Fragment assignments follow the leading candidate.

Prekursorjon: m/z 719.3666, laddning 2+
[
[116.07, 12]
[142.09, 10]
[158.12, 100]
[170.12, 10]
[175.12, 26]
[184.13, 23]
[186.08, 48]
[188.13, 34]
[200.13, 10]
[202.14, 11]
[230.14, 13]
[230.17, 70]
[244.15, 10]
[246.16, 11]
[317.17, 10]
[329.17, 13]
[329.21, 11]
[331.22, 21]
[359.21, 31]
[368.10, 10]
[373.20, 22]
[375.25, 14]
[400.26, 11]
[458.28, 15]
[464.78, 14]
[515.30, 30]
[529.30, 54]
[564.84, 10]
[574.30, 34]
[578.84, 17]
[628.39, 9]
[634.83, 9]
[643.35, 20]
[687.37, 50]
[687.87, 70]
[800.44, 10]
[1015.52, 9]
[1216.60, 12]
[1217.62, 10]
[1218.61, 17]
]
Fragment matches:
mz,ion
175.12,y1
246.16,y2
359.21,b1
458.28,b2
628.39,b4
800.44,b6
574.30,y6-CH4SO
1015.52,y11-CH4SO
331.22,a1
687.37,prec-CH4SO(2+)
230.17,intact tag
Top hit: (+229.16)-EVAVGDSTGM(+15.99)AR
Confidence: very likely
Formula: C55[13C]4H101N16[15N]O22S
Theoretical neutral mass: 1436.7132 Da
Error: +3.8 ppm
Protein: Lysyl oxidase homolog 1 (Loxl1, P97873)
Precursor neutral mass: 1436.719 Da

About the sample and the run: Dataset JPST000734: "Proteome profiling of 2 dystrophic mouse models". Source species: Mus musculus. Sample conditions: strain: C57BL/6 background; material: tibialis anterior muscle; health: mixed: healthy and Duchenne muscular dystrophy models; time: 80 weeks of age; multiplexed genotypes: wild type, mdx, mdx52 (3 mice each); fraction: IEF fraction 28. Enzyme used for proteolysis: trypsin. The mass spectrometer used was Q Exactive, with HCD as the fragmentation method.